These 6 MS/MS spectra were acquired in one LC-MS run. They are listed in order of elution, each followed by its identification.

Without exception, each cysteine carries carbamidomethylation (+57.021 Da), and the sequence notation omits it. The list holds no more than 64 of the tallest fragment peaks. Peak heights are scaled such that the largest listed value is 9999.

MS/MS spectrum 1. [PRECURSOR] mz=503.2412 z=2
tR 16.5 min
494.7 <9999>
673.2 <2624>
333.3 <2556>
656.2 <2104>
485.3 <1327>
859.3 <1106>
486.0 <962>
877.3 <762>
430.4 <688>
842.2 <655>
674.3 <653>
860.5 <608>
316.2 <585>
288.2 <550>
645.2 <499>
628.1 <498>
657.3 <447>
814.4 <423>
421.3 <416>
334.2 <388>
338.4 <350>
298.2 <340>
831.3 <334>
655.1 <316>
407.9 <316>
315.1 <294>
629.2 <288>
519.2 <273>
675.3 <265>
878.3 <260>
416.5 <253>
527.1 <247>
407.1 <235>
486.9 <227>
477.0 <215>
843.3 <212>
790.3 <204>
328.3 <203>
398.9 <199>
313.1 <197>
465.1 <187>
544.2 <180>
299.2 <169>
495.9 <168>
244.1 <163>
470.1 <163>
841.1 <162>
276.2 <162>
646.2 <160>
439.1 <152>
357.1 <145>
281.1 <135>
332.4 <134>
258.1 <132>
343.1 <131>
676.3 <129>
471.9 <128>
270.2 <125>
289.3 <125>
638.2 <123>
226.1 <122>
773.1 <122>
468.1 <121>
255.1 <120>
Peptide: QSDRGEWK, firm, 99%
Modified residues: none
Error: +0.3 ppm
Protein's organism: Bacillus subtilis
Precursor neutral mass: 1004.468 Da
Annotation:
mz,ion
315.1,y2-H2O
316.2,y2-NH3
333.3,y2
519.2,y4
527.1,b5-NH3
645.2,a6
656.2,b6-NH3
673.2,b6
674.3,b6 isotope
790.3,y6
831.3,a7
842.2,b7-NH3
843.3,b7-NH3 isotope
859.3,b7
877.3,y7
878.3,y7 isotope

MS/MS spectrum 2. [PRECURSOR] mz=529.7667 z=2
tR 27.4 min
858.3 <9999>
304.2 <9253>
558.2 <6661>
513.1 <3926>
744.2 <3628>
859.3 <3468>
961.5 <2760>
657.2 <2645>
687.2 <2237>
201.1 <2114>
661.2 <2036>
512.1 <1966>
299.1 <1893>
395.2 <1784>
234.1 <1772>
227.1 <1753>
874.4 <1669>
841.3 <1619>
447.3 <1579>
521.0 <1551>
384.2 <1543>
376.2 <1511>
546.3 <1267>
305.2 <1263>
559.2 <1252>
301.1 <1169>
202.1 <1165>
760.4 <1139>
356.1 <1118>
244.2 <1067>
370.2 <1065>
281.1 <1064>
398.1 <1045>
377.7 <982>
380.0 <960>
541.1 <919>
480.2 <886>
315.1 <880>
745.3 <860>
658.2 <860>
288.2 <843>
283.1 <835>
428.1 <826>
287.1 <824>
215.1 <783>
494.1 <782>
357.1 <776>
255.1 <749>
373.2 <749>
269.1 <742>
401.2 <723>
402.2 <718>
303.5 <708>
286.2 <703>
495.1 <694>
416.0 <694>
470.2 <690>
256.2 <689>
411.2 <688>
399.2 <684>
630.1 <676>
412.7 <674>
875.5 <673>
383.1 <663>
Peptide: SINSVYGYR, firm, 98%
Modified residues: none
Error: -0.4 ppm
Protein's organism: Bacillus subtilis
Precursor neutral mass: 1057.519 Da
Annotation:
mz,ion
201.1,b2
287.1,a3
315.1,b3
384.2,b4-H2O
395.2,y3
541.1,y4-NH3
558.2,y4
559.2,y4 isotope
657.2,y5
658.2,y5 isotope
744.2,y6
745.3,y6 isotope
841.3,y7-NH3
858.3,y7
859.3,y7 isotope

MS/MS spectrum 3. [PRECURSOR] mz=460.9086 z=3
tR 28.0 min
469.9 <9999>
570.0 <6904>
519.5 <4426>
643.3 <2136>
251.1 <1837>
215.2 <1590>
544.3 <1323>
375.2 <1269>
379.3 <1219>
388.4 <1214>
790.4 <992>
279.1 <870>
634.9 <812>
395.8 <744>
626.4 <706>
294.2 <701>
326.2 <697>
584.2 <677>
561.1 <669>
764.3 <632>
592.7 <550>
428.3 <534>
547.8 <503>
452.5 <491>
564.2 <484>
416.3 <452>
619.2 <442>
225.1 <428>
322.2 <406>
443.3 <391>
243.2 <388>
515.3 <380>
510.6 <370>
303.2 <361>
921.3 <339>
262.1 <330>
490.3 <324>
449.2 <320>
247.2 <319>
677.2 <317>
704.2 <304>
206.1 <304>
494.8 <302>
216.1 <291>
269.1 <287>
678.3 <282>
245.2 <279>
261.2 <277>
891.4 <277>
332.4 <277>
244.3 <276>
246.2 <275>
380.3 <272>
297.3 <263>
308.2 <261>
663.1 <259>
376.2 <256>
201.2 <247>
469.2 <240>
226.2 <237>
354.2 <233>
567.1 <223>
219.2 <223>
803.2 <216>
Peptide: ELTVYREDISR, firm, 99%
Modified residues: none
Error: -0.4 ppm
Protein's organism: Bacillus subtilis
Precursor neutral mass: 1379.704 Da
Annotation:
mz,ion
215.2,a2
243.2,b2
262.1,y2
326.2,b3-H2O
375.2,y3
376.2,y3 isotope
379.3,y6-H2O^2+
388.4,y6^2+
443.3,b4
469.9,y7^2+
490.3,y4
519.5,y8^2+
570.0,y9^2+
619.2,y5
626.4,y10^2+
891.4,b7

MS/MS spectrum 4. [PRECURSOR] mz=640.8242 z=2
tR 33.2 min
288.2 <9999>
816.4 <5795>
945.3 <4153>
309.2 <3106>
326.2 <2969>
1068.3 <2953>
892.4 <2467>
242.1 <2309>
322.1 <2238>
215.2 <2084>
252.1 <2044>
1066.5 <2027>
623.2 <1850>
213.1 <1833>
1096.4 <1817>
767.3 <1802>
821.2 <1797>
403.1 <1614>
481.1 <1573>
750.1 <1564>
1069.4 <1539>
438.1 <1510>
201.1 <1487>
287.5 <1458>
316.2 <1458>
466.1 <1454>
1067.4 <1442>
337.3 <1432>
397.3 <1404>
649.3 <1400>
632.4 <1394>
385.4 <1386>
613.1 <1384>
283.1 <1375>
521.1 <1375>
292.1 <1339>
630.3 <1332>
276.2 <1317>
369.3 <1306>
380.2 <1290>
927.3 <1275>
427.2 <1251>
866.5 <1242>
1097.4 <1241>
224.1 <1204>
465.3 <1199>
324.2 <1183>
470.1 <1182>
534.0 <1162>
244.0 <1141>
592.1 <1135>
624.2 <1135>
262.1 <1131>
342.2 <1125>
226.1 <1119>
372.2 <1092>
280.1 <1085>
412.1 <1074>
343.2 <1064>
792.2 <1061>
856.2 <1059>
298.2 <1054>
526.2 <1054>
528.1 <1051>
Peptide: AIGFAATQSAGMR, good, 90%
Modified residues: none
Error: -0.4 ppm
Protein's organism: Bacillus subtilis
Precursor neutral mass: 1279.634 Da
Annotation:
mz,ion
224.1,b3-H2O
242.1,b3
288.2,y2-H2O
521.1,y5
649.3,y6
750.1,y7
821.2,y8
892.4,y9
1096.4,y11
1097.4,y11 isotope

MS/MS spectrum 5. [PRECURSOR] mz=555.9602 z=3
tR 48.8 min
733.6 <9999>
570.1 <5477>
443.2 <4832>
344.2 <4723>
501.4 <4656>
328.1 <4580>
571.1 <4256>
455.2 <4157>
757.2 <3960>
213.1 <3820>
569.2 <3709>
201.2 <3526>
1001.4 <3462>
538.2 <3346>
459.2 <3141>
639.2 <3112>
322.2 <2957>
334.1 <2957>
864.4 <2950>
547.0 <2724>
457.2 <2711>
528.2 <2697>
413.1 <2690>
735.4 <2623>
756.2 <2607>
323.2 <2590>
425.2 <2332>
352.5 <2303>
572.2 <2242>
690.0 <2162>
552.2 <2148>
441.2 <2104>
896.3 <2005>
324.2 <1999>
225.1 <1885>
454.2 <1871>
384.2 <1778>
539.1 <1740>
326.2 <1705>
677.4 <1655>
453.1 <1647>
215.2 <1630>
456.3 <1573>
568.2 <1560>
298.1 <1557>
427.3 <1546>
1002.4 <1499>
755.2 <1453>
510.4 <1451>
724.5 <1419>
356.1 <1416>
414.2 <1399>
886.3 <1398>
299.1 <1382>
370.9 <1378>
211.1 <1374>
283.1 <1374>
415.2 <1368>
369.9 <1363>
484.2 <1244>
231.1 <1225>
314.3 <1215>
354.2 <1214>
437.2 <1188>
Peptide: SLSTYIHEYLGLNR, firm, 99%
Modified residues: none
Error: +3.9 ppm
Protein's organism: Bacillus subtilis
Precursor neutral mass: 1664.859 Da
Annotation:
mz,ion
201.2,b2
384.2,y3-H2O
441.2,y4-H2O
457.2,b8-H2O^2+
459.2,y4
501.4,y8^2+
552.2,b5
639.2,y10^2+
690.0,y11^2+
733.6,y12^2+
735.4,y6
864.4,y7
1001.4,y8
1002.4,y8 isotope

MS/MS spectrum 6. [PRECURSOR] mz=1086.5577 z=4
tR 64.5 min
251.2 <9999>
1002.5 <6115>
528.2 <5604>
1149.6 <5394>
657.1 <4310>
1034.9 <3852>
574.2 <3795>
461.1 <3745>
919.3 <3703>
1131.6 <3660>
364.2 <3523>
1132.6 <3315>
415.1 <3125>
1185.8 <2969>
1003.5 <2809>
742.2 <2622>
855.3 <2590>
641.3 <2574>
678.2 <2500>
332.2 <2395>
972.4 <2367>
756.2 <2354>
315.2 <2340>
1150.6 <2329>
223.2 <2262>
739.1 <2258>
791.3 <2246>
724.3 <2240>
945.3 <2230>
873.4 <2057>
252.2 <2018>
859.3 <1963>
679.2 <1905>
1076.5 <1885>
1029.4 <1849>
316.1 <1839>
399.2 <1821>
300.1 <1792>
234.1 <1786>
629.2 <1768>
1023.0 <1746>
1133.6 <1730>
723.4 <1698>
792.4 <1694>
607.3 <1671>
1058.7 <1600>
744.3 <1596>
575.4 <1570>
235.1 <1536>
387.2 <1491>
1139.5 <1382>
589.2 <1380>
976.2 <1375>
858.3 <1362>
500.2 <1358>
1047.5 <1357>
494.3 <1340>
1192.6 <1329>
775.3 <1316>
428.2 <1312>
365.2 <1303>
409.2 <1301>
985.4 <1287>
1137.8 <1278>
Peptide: LHIDGAAIGNNEGITLPHEELAALYDHAEFPVIVSNLFDK, good, 90%
Modified residues: none
Error: +2.5 ppm
Protein's organism: Bacillus subtilis
Precursor neutral mass: 4342.202 Da
Annotation:
mz,ion
223.2,a2
251.2,b2
364.2,b3
409.2,y3
589.2,b6-H2O
607.3,b6
678.2,b7
723.4,y6
739.1,b15^2+
756.2,b22^3+
791.3,b8
919.3,y24^3+
1076.5,b11
1131.6,y10 or y20^2+

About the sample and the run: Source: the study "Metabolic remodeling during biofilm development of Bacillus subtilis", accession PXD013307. The analysed material came from Bacillus subtilis subsp. subtilis NCIB 3610 = ATCC 6051 = DSM 10. Cell pellets lysed in 6 M guanidine HCl with heating, methanol precipitation, reduction/alkylation (TCEP/CAA) in urea, overnight trypsin digestion, Strata-X desalting; peptides analysed by nanoLC-MS/MS on Orbitrap instruments. Sample details: strain: NCIB 3610; material: pellicle biofilm cells; time: 28 h. Digestion enzyme: trypsin. Fragmentation type: HCD. The fragment scans are low resolution (about ±0.5 m/z).